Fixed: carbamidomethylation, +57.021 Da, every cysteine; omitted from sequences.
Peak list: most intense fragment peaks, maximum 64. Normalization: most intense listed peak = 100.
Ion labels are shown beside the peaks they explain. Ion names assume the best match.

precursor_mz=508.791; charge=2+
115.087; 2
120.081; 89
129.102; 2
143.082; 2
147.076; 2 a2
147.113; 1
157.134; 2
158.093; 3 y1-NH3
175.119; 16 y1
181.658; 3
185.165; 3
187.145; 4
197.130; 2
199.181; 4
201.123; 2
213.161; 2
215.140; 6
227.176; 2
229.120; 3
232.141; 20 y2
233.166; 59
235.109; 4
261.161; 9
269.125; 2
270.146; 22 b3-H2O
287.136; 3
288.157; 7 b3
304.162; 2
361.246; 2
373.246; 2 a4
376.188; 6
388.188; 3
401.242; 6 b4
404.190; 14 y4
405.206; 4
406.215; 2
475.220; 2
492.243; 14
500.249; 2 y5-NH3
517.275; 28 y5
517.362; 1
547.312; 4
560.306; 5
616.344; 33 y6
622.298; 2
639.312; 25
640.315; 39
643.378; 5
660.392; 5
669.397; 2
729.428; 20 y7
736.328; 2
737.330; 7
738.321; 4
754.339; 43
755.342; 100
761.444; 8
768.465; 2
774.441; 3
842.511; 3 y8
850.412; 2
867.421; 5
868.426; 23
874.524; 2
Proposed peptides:
  SSLLVLGDGR	99%
Elemental formula: C43H77N13O15
Calculated monoisotopic mass: 1015.5662 Da
Share of listed intensity explained: 25%
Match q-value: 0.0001
Species: Mycobacterium tuberculosis
Precursor neutral mass: 1015.567 Da
Probable co-eluting peptide: FLDFSTER/2 at m/z 507.75, with 261.161 -> b2 | 304.162 -> y2 | 376.188 -> b3 | 492.243 -> y4 | 639.312 -> y5 | 754.339 -> y6 | 867.421 -> y7

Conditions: This sample is of Mycobacterium tuberculosis H37Rv origin. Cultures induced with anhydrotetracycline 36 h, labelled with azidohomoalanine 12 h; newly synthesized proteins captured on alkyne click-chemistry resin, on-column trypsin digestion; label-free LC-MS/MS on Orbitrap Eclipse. Digested with trypsin. Acquired on Orbitrap Eclipse.